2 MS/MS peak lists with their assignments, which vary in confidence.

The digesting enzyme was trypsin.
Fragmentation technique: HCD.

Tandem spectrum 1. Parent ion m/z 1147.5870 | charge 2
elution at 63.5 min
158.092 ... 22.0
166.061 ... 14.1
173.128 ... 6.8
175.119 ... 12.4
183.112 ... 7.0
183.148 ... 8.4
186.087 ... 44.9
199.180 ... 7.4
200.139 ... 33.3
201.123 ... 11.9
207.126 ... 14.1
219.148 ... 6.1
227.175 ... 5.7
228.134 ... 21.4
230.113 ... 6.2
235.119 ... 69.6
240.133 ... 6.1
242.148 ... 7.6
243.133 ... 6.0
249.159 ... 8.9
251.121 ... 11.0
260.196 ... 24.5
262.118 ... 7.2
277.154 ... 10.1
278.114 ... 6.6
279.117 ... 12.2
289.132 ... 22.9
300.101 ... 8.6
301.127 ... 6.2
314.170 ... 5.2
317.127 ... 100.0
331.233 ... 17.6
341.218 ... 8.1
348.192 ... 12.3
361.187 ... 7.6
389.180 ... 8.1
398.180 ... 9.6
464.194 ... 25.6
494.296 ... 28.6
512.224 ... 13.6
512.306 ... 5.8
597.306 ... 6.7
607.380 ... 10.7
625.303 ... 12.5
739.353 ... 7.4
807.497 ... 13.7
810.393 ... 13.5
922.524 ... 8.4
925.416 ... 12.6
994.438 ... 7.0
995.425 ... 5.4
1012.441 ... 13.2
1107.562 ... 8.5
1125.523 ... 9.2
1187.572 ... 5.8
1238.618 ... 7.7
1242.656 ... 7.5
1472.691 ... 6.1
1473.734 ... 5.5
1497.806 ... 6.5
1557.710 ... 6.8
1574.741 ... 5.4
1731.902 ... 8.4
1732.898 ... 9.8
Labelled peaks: 260.196 y2 | 331.233 y3 | 494.296 y4 | 607.380 y5 | 807.497 y7 | 922.524 y8 | 1731.902 y15 | 186.087 b2 | 317.127 b3 | 464.194 b4 | 1187.572 b10 | 300.101 b3-NH3 | 158.092 a2 | 289.132 a3 | 173.128 int(SI-CO) | 183.112 int(SI-H2O) | 199.180 int(II-CO) | 200.139 int(NL-CO) | 201.123 int(SI) | 227.175 int(II) | 228.134 int(NL) | 235.119 int(PH) | 249.159 int(IY-CO) | 251.121 int(MF-CO) | 277.154 int(IY) | 278.114 int(YN) | 279.117 int(MF) | 301.127 int(HY) | 348.192 int(IYA) | 398.180 int(PHY) | 512.224 int(PHYN) | 739.353 int(PHYNLN) | 1732.898 y15+i
Rank 1: NAMFVPHYNLNAN(+0.98)SIIYALK
Posterior probability: 50%
Lower-ranked matches: NAMFVPHYNLNAN(+0.98)SILYALK [50%]

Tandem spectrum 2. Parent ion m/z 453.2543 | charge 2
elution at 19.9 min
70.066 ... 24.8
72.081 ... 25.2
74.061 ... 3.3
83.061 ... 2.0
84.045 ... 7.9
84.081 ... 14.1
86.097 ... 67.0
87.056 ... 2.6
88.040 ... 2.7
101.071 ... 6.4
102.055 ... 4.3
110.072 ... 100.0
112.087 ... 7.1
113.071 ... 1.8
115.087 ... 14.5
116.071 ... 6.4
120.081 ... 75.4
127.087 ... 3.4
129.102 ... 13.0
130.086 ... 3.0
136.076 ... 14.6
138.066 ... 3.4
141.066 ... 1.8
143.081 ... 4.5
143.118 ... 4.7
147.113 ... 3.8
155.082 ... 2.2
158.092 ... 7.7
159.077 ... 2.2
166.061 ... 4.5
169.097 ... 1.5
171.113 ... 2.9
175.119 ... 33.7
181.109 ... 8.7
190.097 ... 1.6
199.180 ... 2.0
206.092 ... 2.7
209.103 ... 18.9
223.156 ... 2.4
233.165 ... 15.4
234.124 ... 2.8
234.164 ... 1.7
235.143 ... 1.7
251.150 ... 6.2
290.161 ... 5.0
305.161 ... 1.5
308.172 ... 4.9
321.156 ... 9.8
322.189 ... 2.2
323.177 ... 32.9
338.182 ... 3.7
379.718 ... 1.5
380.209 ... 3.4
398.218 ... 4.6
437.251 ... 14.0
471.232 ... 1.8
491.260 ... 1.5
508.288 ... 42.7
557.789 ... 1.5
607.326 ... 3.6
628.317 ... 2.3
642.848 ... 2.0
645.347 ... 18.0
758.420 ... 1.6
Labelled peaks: 175.119 y1 | 338.182 y2 | 437.251 y3 | 508.288 y4 | 645.347 y5 | 323.177 y5(2+) | 379.718 y6(2+) | 398.218 b3 | 158.092 y1-NH3 | 321.156 y2-NH3 | 491.260 y4-NH3 | 628.317 y5-NH3 | 380.209 b3-H2O | 233.165 a2 | 143.118 int(AV-CO) | 171.113 int(AV) | 181.109 int(HA-CO) | 209.103 int(HA) | 223.156 int(LH-CO) | 251.150 int(LH) | 308.172 int(HAV) | 322.189 int(LHA) | 471.232 int(HAVY) | 72.081 imm(V) | 86.097 imm(L/I) | 110.072 imm(H) | 112.087 imm(R-NH3) | 120.081 imm(F) | 136.076 imm(Y)
Rank 1: FLHAVYR
Posterior probability: 80%
Lower-ranked matches: FLHSVFR [20%]